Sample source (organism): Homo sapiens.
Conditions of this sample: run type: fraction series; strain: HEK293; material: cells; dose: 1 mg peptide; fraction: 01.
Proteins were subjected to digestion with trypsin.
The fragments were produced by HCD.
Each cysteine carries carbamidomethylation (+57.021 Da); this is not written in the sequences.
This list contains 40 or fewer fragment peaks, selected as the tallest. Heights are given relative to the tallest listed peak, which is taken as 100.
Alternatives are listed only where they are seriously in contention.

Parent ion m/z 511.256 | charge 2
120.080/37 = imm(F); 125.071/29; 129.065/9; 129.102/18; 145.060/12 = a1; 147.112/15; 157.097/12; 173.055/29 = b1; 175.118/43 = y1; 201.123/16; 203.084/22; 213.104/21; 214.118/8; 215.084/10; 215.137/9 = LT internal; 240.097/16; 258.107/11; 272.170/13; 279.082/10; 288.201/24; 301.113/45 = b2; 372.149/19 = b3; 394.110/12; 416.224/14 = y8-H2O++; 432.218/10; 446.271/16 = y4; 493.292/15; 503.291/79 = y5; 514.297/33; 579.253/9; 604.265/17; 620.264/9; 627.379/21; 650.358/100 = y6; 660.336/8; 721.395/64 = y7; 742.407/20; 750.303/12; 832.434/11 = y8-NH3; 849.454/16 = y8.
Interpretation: [Carbamyl]-EQAFGGLTR - 0.99
Mods: carbamylation on the N-terminus; Calculated monoisotopic mass: 1020.4989 Da; Bonds covered: 6 of 8; Source protein: RNA exonuclease 4 (REXO4, Q9GZR2); Position in protein: 234-242; Residues whose order the peaks leave open: G6-T8